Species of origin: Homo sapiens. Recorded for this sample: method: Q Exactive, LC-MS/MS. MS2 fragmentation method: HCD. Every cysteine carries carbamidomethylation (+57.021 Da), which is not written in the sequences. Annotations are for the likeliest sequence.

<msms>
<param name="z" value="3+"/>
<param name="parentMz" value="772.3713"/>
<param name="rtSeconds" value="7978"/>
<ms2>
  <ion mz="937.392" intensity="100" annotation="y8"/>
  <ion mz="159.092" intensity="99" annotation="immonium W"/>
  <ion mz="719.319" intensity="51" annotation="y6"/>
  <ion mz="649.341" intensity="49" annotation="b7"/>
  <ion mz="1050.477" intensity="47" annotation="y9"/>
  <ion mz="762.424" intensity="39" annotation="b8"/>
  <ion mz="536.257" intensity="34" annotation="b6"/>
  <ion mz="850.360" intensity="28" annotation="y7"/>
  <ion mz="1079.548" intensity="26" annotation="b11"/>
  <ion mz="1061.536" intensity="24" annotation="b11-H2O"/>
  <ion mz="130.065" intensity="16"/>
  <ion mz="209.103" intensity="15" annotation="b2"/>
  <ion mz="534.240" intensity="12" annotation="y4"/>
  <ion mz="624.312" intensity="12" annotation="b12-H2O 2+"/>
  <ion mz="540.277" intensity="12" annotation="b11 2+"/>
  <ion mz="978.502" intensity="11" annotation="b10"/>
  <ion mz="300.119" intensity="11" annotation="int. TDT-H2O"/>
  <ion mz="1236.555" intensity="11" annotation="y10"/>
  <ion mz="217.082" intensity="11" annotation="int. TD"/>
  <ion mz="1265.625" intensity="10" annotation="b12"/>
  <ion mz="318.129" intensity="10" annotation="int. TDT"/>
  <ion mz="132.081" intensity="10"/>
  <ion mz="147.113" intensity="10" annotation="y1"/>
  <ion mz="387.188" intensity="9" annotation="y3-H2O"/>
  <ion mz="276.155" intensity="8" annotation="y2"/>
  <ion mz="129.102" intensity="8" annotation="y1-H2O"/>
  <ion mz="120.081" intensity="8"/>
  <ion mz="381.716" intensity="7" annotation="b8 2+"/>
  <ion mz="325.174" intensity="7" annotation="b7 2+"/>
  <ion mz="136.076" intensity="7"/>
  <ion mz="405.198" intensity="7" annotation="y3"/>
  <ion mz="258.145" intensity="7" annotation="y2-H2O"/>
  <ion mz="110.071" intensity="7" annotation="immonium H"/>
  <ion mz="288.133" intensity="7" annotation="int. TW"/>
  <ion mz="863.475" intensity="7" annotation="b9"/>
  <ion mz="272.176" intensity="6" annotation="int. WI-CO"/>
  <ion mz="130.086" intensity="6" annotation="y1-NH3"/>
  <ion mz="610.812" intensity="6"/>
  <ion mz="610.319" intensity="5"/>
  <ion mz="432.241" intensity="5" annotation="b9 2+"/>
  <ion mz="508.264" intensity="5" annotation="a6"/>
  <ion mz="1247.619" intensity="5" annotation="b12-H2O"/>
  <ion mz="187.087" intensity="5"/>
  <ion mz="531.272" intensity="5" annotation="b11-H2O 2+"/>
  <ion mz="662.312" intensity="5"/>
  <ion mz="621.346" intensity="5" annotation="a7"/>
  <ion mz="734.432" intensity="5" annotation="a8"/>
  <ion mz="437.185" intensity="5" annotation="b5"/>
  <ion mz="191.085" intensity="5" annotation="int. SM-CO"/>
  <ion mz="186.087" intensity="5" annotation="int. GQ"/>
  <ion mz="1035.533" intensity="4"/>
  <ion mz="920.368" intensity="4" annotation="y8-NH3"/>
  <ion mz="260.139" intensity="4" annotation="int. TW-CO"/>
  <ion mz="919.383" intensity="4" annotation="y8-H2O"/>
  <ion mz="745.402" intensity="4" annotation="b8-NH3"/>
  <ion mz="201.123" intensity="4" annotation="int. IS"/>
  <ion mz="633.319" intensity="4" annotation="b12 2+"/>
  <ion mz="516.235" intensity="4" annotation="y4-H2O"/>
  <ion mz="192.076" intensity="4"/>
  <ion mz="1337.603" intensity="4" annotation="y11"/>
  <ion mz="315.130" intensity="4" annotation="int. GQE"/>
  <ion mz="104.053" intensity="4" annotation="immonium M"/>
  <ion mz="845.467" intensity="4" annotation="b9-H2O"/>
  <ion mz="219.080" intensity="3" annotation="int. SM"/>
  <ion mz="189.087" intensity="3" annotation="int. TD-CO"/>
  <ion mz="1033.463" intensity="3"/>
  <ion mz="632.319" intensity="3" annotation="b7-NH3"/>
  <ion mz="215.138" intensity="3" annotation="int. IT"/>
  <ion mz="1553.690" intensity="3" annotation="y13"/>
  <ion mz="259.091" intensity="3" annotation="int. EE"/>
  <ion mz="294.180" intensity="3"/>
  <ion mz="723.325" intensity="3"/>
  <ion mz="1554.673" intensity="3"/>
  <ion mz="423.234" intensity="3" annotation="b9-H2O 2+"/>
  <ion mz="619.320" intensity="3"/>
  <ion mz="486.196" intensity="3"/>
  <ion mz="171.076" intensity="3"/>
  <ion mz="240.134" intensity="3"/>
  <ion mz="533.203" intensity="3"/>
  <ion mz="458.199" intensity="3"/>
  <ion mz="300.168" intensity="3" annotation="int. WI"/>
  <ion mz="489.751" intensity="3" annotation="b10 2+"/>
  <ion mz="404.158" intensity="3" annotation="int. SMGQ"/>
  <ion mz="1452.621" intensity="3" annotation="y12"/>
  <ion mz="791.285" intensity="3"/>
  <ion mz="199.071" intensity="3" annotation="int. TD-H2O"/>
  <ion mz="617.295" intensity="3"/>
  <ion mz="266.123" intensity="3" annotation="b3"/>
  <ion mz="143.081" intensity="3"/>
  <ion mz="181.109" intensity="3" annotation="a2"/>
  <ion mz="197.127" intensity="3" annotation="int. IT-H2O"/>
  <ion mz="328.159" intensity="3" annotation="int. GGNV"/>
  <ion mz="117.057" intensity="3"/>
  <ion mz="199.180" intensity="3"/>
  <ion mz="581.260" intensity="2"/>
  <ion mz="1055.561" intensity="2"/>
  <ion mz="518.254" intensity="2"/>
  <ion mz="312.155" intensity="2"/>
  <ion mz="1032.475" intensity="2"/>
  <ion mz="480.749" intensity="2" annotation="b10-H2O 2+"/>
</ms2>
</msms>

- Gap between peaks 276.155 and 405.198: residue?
  The observed gap, 129.043, agrees with the residue mass of glutamate (E), 129.043.

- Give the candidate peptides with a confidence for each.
  AHGGNVLITDTWISMGQEEEK, 0.99

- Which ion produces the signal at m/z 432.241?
  At m/z 432.241 the ion is b9 2+, which denotes the first 9 residues (AHGGNVLIT), charge 2+.

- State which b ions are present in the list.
  b2, b3, b5, b6, b7, b8, b9, b10, b11 and b12.